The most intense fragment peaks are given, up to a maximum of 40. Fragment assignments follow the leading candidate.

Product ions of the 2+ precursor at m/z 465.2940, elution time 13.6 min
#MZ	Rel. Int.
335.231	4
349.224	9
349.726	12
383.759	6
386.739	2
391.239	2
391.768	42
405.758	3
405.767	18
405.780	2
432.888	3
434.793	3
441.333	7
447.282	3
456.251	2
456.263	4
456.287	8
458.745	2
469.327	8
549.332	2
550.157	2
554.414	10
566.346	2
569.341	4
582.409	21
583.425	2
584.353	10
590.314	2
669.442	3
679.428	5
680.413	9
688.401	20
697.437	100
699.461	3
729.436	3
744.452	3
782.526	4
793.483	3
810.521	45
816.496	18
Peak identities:
688.401	y6
816.496	y7
469.327	b4
582.409	b5
697.437	b6
349.224	b6^2+
810.521	b7
405.767	b7^2+
679.428	b6-18
680.413	b6-17
441.333	a4
554.414	a5
669.442	a6
782.526	a7
456.287	parent-18^2+
First choice: IKRALDLT 0.99
Mods: none | Precursor mass error: +3.1 ppm | Share of listed intensity explained: 69% | Bond coverage: 6 of 7

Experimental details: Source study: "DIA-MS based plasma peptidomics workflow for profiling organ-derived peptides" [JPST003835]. Source species: Mus musculus. Sample details: material: liver; extract: endogenous peptide extract. The samples were not digested with a protease. These spectra were measured on timsTOF HT.